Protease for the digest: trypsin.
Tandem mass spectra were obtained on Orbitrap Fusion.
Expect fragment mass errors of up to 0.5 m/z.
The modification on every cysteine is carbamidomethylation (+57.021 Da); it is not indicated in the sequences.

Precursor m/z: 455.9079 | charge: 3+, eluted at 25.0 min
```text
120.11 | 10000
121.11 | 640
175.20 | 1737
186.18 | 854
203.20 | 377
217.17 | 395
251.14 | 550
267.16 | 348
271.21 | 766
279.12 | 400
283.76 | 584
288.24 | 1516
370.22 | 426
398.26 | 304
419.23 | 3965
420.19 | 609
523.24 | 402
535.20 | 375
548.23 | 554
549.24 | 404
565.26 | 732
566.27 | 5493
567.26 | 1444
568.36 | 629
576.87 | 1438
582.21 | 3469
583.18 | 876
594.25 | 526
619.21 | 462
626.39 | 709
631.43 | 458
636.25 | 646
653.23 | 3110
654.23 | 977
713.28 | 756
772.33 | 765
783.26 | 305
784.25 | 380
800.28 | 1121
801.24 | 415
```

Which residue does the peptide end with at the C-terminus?
Arginine (R)

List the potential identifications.
NVRPDAFFMLR [0.99]

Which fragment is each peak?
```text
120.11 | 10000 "Imm-F"
121.11 | 640 "n/a"
175.20 | 1737 "y1"
186.18 | 854 "n/a"
203.20 | 377 "n/a"
217.17 | 395 "n/a"
251.14 | 550 "n/a"
267.16 | 348 "n/a"
271.21 | 766 "y2-NH3"
279.12 | 400 "n/a"
283.76 | 584 "n/a"
288.24 | 1516 "y2"
370.22 | 426 "b3"
398.26 | 304 "n/a"
419.23 | 3965 "y3"
420.19 | 609 "y3 iso1"
523.24 | 402 "n/a"
535.20 | 375 "n/a"
548.23 | 554 "y4-H2O"
549.24 | 404 "n/a"
565.26 | 732 "b5-NH3"
566.27 | 5493 "y4"
567.26 | 1444 "y4 iso1"
568.36 | 629 "n/a"
576.87 | 1438 "y9++"
582.21 | 3469 "b5"
583.18 | 876 "b5 iso1"
594.25 | 526 "n/a"
619.21 | 462 "n/a"
626.39 | 709 "y10++"
631.43 | 458 "n/a"
636.25 | 646 "b6-NH3"
653.23 | 3110 "b6"
654.23 | 977 "b6 iso1"
713.28 | 756 "y5"
772.33 | 765 "n/a"
783.26 | 305 "n/a"
784.25 | 380 "n/a"
800.28 | 1121 "b7"
801.24 | 415 "b7 iso1"
```

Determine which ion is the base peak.
m/z 120.11, ion Imm-F, the immonium ion of phenylalanine.

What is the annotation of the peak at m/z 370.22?
m/z 370.22: b3, the first 3 residues (NVR), charge 1+.

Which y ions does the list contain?
y1, y2, y3, y4, y5, y9 and y10.